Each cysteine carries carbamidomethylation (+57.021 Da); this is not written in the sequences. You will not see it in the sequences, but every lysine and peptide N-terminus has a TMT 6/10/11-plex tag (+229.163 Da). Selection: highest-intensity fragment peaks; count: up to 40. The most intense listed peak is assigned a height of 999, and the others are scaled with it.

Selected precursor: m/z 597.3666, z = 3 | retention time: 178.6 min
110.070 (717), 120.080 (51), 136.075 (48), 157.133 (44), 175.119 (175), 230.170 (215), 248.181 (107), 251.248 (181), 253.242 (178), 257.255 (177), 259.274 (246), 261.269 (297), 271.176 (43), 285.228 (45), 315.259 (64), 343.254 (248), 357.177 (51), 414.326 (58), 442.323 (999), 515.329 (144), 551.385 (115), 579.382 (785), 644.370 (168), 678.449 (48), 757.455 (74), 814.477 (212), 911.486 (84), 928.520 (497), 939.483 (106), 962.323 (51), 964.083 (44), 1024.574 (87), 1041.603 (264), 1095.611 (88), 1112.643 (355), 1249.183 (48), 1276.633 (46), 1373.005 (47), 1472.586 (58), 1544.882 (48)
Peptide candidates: {"IVHVALNGLENILR": "99%"}
PTMs: only the fixed ones
Elemental formula: C78[13C]4H141N22[15N]O21
Monoisotopic mass: 1789.0777 Da
Share of listed intensity explained: 75%
Cleavages seen: 11 of 13
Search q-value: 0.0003
Protein: Importin subunit alpha (MGAL_10B011158, A0A8B6EZB4)
Organism: Mytilus galloprovincialis
Stretches of unproven order: N11-L13
Peak assignments: immonium H at 110.07; y1 at 175.12; whole tag at 230.17; y2-NH3 at 271.18; a1 at 315.26; b1 at 343.25; LEN internal at 357.18; a2 at 414.33; b2 at 442.32; y4 at 515.33; a3 at 551.39; b3 at 579.38; y5 at 644.37; b4 at 678.45; y6 at 757.46; y7 at 814.48; y8-NH3 at 911.49; y8 at 928.52; y9-NH3 at 1024.57; y9 at 1041.60; y10-NH3 at 1095.61; y10 at 1112.64

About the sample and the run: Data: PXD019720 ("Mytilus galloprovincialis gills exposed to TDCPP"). In terms of species, the sample is from Mytilus galloprovincialis. Recorded for this sample: run type: fraction series; material: gills; mixed conditions: control, solvent control (acetone) and TDCPP 10 µg/L at 7 and 28 days; extract: high pH reversed-phase peptide fraction; fraction: fraction 8. Protease for the digest: trypsin. Instrument for these spectra: LTQ Orbitrap Elite.